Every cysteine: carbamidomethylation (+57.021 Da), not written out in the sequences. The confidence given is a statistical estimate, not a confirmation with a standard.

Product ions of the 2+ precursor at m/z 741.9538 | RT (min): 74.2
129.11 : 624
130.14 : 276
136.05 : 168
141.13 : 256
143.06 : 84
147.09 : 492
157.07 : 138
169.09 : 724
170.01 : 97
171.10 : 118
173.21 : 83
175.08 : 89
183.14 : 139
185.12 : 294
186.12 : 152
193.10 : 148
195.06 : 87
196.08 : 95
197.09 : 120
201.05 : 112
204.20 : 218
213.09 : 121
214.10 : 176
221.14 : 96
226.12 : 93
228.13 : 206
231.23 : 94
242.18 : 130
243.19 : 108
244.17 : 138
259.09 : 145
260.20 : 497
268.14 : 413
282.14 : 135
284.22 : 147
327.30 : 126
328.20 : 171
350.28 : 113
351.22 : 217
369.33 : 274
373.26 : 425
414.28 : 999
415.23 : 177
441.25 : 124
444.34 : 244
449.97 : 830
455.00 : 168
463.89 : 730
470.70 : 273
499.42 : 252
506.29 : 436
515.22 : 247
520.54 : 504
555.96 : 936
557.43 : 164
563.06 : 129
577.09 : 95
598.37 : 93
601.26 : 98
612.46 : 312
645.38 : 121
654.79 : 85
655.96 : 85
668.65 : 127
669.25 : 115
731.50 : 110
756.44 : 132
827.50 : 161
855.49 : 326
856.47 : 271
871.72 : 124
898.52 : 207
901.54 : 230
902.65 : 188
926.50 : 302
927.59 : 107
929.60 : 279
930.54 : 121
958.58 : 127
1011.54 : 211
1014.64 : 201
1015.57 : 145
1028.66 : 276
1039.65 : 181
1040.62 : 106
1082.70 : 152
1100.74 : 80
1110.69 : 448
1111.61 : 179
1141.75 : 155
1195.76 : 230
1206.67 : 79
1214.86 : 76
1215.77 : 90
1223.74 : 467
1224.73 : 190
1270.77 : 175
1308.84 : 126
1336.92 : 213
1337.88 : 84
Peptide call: KRDDLQAVIALLK
Est. probability: 99%
Other possibilities: nothing close
Formula: C66H119N19O19 | Precursor error: +0.1 ppm | Matched intensity: 42% | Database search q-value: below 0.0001 | From protein: Nucleotide-binding protein MSMEG_1165 (MSMEG_1165, A0QRM0) | Observed mass: 1481.893 Da | Residues the ladder does not order: K1-D4
Annotated peaks: 147.09 is y1, 260.20 is y2, 373.26 is y3, 444.34 is y4, 557.43 is y5, 855.49 is y8, 515.22 is b4, 756.44 is b6, 827.50 is b7, 414.28 is b7^2, 926.50 is b8, 463.89 is b8^2, 1039.65 is b9, 520.54 is b9^2, 1110.69 is b10, 555.96 is b10^2, 1223.74 is b11, 612.46 is b11^2, 129.11 is y1-18, 242.18 is y2-18, 268.14 is b2-17, 1206.67 is b11-17, 927.59 is b8 iso1, 1040.62 is b9 iso1, 1111.61 is b10 iso1, 1224.73 is b11 iso1

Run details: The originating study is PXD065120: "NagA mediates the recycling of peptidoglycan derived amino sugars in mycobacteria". Organism of origin: Mycolicibacterium smegmatis. Sample conditions: material: whole cells; medium: Middlebrook 7H9; time: mid-exponential phase (OD600 0.8); genotype: wild type. Enzyme used for proteolysis: trypsin. Instrument used: Orbitrap Fusion. Fragment masses are of low resolution, good to about 0.5 m/z.